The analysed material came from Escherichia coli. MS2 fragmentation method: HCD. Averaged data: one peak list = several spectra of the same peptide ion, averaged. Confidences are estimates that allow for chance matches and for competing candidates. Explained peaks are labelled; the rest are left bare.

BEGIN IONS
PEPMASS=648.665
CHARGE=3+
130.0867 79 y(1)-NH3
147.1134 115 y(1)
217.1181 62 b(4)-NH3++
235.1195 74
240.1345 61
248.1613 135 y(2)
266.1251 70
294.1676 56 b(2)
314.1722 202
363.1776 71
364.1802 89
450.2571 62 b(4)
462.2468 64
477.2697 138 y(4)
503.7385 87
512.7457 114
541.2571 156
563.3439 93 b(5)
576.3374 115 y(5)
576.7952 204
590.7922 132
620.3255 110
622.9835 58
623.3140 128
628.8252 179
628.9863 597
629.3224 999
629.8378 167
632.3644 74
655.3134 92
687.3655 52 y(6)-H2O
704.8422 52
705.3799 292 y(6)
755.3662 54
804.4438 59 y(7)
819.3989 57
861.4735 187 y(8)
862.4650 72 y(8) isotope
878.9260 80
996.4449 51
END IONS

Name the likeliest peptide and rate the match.
HRGVIC[Carbamidomethyl]EKCGVEVTQTK - 0.99

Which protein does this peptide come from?
DNA-directed RNA polymerase subunit beta' (rpoC, P0A8T7), residues 80 to 96.

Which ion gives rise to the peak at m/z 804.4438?
m/z 804.4438 is labelled y(7), which refers to the last 7 residues (VEVTQTK), charge 1+.

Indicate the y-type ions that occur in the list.
y1, y2, y4, y5, y6, y7 and y8.